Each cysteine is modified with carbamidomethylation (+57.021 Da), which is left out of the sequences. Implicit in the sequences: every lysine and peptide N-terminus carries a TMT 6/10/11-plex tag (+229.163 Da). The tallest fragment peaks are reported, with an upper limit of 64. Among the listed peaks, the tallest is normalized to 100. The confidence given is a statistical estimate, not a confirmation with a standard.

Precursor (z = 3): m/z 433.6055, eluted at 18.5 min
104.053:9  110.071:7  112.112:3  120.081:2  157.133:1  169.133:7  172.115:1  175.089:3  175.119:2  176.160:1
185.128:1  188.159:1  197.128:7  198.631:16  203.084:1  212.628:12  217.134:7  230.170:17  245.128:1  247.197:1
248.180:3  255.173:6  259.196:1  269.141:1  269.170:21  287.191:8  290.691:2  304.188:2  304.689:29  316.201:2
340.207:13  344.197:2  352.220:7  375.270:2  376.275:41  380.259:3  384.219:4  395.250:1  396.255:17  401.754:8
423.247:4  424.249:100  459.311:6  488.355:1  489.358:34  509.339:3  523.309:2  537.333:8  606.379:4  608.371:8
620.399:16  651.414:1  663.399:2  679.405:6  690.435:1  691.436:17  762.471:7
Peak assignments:
376.275	y1
489.358	y2
620.399	y3
691.436	y4
762.471	y5
287.191	b1
424.249	b2
212.628	b2(2+)
537.333	b3
269.170	b3(2+)
608.371	b4
304.689	b4(2+)
679.405	b5
340.207	b5(2+)
259.196	a1
396.255	a2
509.339	a3
651.414	a5
157.133	int(IA-CO)
175.089	int(AM-CO)
185.128	int(IA)
203.084	int(AM)
104.053	immonium M
110.071	immonium H
230.170	tag ion
Best match: GHIAAMLK
ID confidence: confident
Other candidates: nothing close
Formula: C53[13C]8H105N13[15N]2O13S
Calculated mass: 1297.7946 Da
Error: +0.0 ppm
Share of listed intensity explained: 77%
Bond coverage: 7 of 7
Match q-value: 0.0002
Observed mass: 1297.795 Da
Order not shown by the fragments: none

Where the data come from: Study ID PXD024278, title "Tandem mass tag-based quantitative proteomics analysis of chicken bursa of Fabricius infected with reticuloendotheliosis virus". The biological material was derived from Gallus gallus. Recorded for this sample: strain: specific-pathogen-free chicken; material: bursa of Fabricius; fraction: 5. The digestion used trypsin. Mass spectrometer Q Exactive Plus, fragmentation HCD.